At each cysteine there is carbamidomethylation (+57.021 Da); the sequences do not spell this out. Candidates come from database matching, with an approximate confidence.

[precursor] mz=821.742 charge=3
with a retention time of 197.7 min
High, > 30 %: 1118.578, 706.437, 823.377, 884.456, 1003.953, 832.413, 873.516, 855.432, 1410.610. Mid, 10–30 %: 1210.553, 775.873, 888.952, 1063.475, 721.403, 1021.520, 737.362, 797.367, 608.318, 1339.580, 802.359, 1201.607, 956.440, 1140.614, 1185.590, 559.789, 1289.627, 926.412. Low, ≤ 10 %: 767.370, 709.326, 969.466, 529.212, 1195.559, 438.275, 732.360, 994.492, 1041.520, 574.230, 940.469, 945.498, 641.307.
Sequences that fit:
* ACDNLLLLSSSGNPHYLSAGAFR (secure, 99%)
PTMs: only the fixed ones | Molecular formula: C107H167N31O34S | Protein match: Uncharacterized protein (BN1205_081940, V4ZJ32) | Protein positions: 724-746 | Organism: Toxoplasma gondii | Precursor neutral mass: 2462.204 Da | Order not fixed by the main ion series: A1-L5, G12-N13, S18-R23
Peak identities: y10²⁺ 559.79 | b5 574.23 | y6 608.32 | y7 721.40 | y14²⁺ 732.36 | y15-NH3²⁺ 767.37 | y15²⁺ 775.87 | y16²⁺ 832.41 | y8 884.46 | y17²⁺ 888.95 | y18²⁺ 945.50 | y9 1021.52 | y10 1118.58 | y12 1289.63

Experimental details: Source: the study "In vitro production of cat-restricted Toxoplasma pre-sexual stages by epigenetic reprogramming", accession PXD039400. Organisms in this study: Homo sapiens and Toxoplasma gondii RH. The sample: strain: RH AP2XII-1 mAID / AP2XI-2 mAID; material: infected human foreskin fibroblast cells; genotype: AP2XII-1 and AP2XI-2 conditional double knockdown (auxin-inducible degron); treatment: indole-3-acetic acid (AP2 depletion); time: 48 h; medium: DMEM with 10% fetal bovine serum. The peptides result from digestion with trypsin. The instrument used was Q Exactive HF.